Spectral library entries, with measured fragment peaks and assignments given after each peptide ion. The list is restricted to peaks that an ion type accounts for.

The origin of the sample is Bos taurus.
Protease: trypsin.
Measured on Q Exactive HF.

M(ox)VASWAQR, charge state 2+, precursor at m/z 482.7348
72.081;7 (immonium V) / 120.048;5 (a1) / 157.110;6 (y1-H2O) / 159.092;4 (immonium W) / 175.119;13 (y1) / 183.112;6 (b2-CH4SO) /
219.116;100 (a2) / 247.112;27 (b2) / 254.150;10 (b3-CH4SO) / 286.150;3 (y2-NH3) / 300.138;3 (b3-H2O) / 303.177;7 (y2) /
318.147;24 (b3) / 324.165;3 (y5++) / 357.187;4 (y3-NH3) / 374.215;20 (y3) / 450.738;21 (p-CH4SO++) / 474.223;8 (p-NH3++) /
560.289;15 (y4) / 647.330;73 (y5) / 700.343;4 (y6-H2O) / 701.344;5 (y6-NH3) / 718.363;79 (y6) / 817.419;4 (y7)
Confidence in the match: 99%

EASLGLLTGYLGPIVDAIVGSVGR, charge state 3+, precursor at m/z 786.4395
175.119;22 (y1) / 183.149;20 (internal PI-CO) / 201.123;15 (internal SL) / 211.144;11 (internal PI) / 232.140;15 (y2) / 331.207;16 (y3) /
418.236;20 (y4) / 457.250;12 (y5-H2O) / 475.264;100 (y5) / 553.291;17 (b6-H2O) / 574.330;96 (y6) / 666.377;18 (b7-H2O) /
684.387;17 (b7) / 687.408;38 (y7) / 758.446;33 (y8) / 873.484;64 (y9) / 972.544;41 (y10) / 1182.662;19 (y12) /
1239.709;35 (y13)
Confidence in the match: 99%

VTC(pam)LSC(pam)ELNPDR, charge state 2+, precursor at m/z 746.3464
175.118;41 (y1) / 201.123;25 (b2) / 357.157;29 (b3-H2O) / 375.169;27 (b3) / 387.197;28 (y3) / 501.238;19 (y4) /
917.414;24 (y7) / 1004.447;100 (y8) / 1117.526;40 (y9)
Confidence in the match: 90%

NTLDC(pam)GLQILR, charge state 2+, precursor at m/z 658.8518
175.119;52 (y1) / 188.103;59 (a2) / 198.088;19 (b2-H2O) / 215.138;23 (internal TL) / 216.098;84 (b2) / 288.204;42 (y2) /
311.170;27 (b3-H2O) / 401.290;24 (y3) / 529.349;33 (y4) / 699.447;64 (y6) / 873.502;100 (y7) / 1101.615;45 (y9)
Confidence in the match: 99%

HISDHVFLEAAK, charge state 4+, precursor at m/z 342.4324
102.054;66 (immonium E) / 110.071;29 (immonium H) / 120.080;71 (immonium F) / 129.102;83 (y1-H2O) / 130.086;51 (y1-NH3) / 147.112;80 (y1) /
218.150;33 (y2) / 251.146;21 (b2) / 289.185;35 (y3) / 295.637;88 (b5++) / 345.171;100 (b6++) / 418.704;40 (b7++) /
590.264;72 (b5)
Confidence in the match: 99%

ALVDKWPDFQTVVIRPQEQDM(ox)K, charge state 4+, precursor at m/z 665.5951
185.129;93 (b2) / 230.150;24 (y2-CH4SO) / 276.136;12 (y2-H2O) / 284.195;10 (b3) / 294.148;65 (y2) / 343.199;29 (internal VDK) /
360.155;11 (internal PDF) / 399.225;7 (b4) / 430.208;29 (internal DKW) / 488.215;13 (internal PDFQ) / 529.277;58 (internal VDKW) / 548.791;7 (y9-CH4SO++) /
580.791;20 (y9++) / 598.330;25 (y10-CH4SO++) / 630.324;60 (y10++) / 647.860;20 (y11-CH4SO++) / 679.859;42 (y11++) / 698.383;42 (y12-CH4SO++) /
713.400;26 (b6) / 730.382;72 (y12++) / 754.385;10 (y18+++) / 785.408;8 (y13-H2O++) / 785.902;10 (y13-NH3++) / 825.754;8 (y20+++) /
835.951;10 (y14-CH4SO++) / 867.939;15 (y14++) / 868.443;20 (y14++ iso1) / 891.391;14 (y7) / 925.472;26 (b8) / 941.988;52 (y16-CH4SO++) /
964.983;28 (y16-H2O++) / 965.478;40 (y16-NH3++) / 973.987;100 (y16++) / 1047.490;11 (y8) / 1058.522;8 (y17-NH3++) / 1067.026;18 (y17++) /
1072.547;13 (b9) / 1160.572;7 (y9) / 1259.631;12 (y10)
Confidence in the match: 99%